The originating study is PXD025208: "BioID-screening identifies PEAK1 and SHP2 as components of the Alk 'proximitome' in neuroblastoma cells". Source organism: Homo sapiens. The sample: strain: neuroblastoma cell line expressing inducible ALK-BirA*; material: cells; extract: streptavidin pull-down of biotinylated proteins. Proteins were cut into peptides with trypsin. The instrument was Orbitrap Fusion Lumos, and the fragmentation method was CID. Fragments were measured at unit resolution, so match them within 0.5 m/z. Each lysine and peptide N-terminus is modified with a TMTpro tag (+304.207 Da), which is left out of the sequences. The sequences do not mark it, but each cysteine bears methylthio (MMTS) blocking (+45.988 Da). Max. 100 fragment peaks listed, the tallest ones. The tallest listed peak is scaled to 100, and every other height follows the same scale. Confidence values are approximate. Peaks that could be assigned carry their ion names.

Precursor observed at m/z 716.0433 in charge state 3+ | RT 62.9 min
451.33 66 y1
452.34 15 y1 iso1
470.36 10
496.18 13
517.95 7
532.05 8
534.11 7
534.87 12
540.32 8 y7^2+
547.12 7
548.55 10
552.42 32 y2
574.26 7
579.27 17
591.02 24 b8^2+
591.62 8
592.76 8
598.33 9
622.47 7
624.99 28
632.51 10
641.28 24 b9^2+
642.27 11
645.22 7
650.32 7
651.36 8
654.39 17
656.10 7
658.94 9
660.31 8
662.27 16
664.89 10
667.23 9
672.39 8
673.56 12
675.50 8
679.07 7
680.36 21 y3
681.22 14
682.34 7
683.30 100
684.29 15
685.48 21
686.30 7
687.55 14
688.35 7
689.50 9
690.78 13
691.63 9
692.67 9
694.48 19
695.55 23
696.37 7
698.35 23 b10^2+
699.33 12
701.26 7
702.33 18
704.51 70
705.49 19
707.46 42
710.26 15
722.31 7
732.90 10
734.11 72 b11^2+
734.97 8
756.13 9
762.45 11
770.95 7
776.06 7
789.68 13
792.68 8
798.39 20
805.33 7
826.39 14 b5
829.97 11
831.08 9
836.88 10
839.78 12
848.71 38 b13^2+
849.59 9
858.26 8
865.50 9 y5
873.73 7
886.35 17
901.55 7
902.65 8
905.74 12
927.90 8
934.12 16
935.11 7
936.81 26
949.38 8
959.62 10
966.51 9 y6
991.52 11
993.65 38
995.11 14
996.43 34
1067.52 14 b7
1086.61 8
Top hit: AADCDLQITNAQTK
Match confidence: secure
Modifications: only the fixed ones
Formula: C77[13C]14H154N20[15N]4O30S2
Calculated monoisotopic mass: 2145.1055 Da
Precursor error: +1.2 ppm
Bonds covered: 8 of 13
Observed mass: 2145.108 Da